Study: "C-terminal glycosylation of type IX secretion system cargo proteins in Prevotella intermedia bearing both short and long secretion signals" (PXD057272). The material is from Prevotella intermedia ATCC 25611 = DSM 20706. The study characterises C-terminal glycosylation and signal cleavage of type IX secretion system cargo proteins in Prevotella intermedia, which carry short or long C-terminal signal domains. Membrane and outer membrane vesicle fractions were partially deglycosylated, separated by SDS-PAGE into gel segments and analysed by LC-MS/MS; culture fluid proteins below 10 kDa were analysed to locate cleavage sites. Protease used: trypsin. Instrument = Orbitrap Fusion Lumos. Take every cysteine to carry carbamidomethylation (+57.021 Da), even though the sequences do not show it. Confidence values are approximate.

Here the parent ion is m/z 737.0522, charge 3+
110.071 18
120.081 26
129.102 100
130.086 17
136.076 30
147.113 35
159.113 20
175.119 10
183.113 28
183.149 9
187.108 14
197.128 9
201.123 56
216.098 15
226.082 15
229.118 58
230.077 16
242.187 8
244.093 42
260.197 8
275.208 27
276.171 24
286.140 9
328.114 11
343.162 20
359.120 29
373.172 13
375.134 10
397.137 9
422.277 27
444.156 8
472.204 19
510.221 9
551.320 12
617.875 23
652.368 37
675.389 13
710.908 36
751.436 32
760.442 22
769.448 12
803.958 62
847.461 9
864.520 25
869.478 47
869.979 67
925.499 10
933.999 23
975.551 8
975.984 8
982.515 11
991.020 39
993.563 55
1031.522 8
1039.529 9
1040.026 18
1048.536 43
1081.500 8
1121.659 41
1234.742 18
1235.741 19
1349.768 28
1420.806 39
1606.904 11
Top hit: LDNEMSVADLKELVTEFKK (0.99)
Modified residues: none
Molecular formula: C97H161N23O33S
Monoisotopic mass: 2208.1348 Da
Backbone bonds with an ion: 18 of 18
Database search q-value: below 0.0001
Precursor neutral mass: 2208.135 Da
Peaks accounted for:
147.11 → y_1
275.21 → y_2
422.28 → y_3
551.32 → y_4
652.37 → y_5
751.44 → y_6
864.52 → y_7
993.56 → y_8
1121.66 → y_9
1234.74 → y_10
617.88 → y_10^2
1349.77 → y_11
675.39 → y_11^2
1420.81 → y_12
710.91 → y_12^2
760.44 → y_13^2
1606.90 → y_14
803.96 → y_14^2
869.48 → y_15^2
934.00 → y_16^2
991.02 → y_17^2
1048.54 → y_18^2
229.12 → b_2
343.16 → b_3
472.20 → b_4
129.10 → y_1-18
130.09 → y_1-17
975.55 → y_8-18
982.52 → y_17-17^2
1039.53 → y_18-18^2
1040.03 → y_18-17^2
201.12 → a_2
159.11 → internal SV-28
187.11 → internal SV
216.10 → internal NE-28
226.08 → internal NE-18
230.08 → internal DN
242.19 → internal LK
244.09 → internal NE
276.17 → internal FK
286.14 → internal VAD
359.12 → internal DNE
373.17 → internal SVAD
375.13 → internal NEM
120.08 → imm. F
869.98 → y_15^2 isotope
1235.74 → y_10 isotope